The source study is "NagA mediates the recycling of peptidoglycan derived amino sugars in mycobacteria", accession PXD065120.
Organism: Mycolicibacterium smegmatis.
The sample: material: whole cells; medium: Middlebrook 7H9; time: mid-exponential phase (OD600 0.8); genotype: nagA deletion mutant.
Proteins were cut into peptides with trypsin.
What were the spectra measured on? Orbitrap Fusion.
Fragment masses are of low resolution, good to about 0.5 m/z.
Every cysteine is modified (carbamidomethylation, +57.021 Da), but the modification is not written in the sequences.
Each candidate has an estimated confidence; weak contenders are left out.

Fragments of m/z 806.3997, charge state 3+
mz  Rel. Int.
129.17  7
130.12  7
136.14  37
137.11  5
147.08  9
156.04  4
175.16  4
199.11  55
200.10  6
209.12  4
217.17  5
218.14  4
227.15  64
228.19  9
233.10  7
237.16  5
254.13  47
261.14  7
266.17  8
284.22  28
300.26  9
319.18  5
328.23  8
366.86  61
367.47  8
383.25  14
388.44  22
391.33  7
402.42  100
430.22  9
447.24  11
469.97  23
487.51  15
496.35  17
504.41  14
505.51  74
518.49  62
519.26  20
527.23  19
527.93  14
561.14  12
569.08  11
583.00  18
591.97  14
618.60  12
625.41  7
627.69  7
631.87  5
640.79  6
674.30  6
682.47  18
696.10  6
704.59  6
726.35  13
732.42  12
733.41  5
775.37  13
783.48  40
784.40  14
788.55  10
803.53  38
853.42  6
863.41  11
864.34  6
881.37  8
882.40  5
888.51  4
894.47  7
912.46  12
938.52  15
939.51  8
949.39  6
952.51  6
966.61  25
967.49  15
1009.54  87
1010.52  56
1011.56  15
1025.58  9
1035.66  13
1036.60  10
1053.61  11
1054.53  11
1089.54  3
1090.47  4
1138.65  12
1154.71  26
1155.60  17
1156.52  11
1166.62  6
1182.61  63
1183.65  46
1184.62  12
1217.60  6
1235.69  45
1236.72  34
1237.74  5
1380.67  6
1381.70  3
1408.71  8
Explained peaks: y1 +K at 147.08; y2 +H at 284.22; y3 +V at 383.25; y5 +IE at 625.41; y6 +G at 682.47; y7 +T at 783.48; y8 +E at 912.46; y9 +P at 1009.54; y9^2+ at 505.51; y10 +E at 1138.65; y11 +P at 1235.69; y11^2+ at 618.60; y13^2+ +SE at 726.35; b2 +RP at 254.13; b3 +H at 391.33; b4 +I at 504.41; b7 +GGN at 732.42; b7^2+ at 366.86; b8 +A at 803.53; b8^2+ at 402.42; b9 +Y at 966.61; b10 +S at 1053.61; b10^2+ at 527.23; b11 +E at 1182.61; b11^2+ at 591.97; b13 +PE at 1408.71; y2-H2O at 266.17; y8-H2O at 894.47; b2-NH3 at 237.16; b11-H2O^2+ at 583.00; a9 at 938.52; a10 at 1025.58; Imm-Y at 136.14; b7 isotope at 733.41; y7 isotope at 784.40; b9 isotope at 967.49; y9 isotope at 1010.52; b11 isotope at 1183.65; y11 isotope at 1236.72
Shortlist: {"RPHIGGNAYSEPEPETGIEVHK": "99%"}
Mods: none
Elemental formula: C105H161N31O35
Theoretical neutral mass: 2416.1771 Da
Precursor error: +0.1 ppm
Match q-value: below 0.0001
Protein's organism: Mycolicibacterium smegmatis
Precursor neutral mass: 2416.177 Da
Stretches of unproven order: R1-P2, G5-N7, I18-E19